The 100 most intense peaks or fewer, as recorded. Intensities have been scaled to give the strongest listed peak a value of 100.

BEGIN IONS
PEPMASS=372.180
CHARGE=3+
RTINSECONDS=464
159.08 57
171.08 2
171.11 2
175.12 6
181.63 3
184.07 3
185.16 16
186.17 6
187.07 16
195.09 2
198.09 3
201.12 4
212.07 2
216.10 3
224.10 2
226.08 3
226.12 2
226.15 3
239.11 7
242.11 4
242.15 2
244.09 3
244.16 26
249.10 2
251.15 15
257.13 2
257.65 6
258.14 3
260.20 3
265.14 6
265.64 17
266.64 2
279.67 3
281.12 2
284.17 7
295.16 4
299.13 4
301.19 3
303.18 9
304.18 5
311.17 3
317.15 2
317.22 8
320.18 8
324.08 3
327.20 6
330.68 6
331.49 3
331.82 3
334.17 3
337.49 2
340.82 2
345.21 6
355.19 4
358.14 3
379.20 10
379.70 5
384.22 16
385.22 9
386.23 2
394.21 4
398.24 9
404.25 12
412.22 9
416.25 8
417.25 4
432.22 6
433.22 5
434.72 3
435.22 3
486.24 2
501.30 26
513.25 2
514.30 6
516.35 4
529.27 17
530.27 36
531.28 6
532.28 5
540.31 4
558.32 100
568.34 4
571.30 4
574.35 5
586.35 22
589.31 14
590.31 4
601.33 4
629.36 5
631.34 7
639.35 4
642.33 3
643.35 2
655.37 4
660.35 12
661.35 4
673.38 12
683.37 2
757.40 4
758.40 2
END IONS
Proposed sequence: NNEPAGFTHK (fairly high, 90%)
Mods: none
Molecular formula: C48H71N15O16
Matched intensity: 13%
Bonds covered: 5 of 9
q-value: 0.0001
Protein match: Nucleoporin ASM4 (ASM4, Q05166)
Species: Saccharomyces cerevisiae
Observed mass: 1113.518 Da
Peak assignments: 212.07 is b2-17, 284.17 is y2, 295.16 is y5(2+), 330.68 is y6(2+), 358.14 is b3, 379.20 is y7(2+), 379.70 is y7(2+) M+1, 385.22 is y3, 434.72 is y8-18(2+), 435.22 is y8-18(2+) M+1, 571.30 is y5-18, 589.31 is y5, 590.31 is y5 M+1, 642.33 is y6-18, 660.35 is y6, 661.35 is y6 M+1, 757.40 is y7, 758.40 is y7 M+1
Apparently also in the isolation window: ASGIATPK, charge 2, m/z 372.71; its peaks: 159.08 is b2, 216.10 is b3, 244.16 is y2, 345.21 is y3, 416.25 is y4, 586.35 is y6, 673.38 is y7

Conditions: Source organism: Saccharomyces cerevisiae. Vacuole isolation from stationary-phase cells; digestion with the Preomics iST kit; label-free DDA on an Orbitrap Eclipse with FAIMS (-45/-65 V); Proteome Discoverer search against UniProt yeast, 1% FDR. Recorded for this sample: strain: BY4741; material: isolated vacuoles; genotype: vps35 deletion; time: stationary phase. The protein sample was treated with trypsin for digestion. The mass spectrometer used was Orbitrap Eclipse, with HCD as the fragmentation method.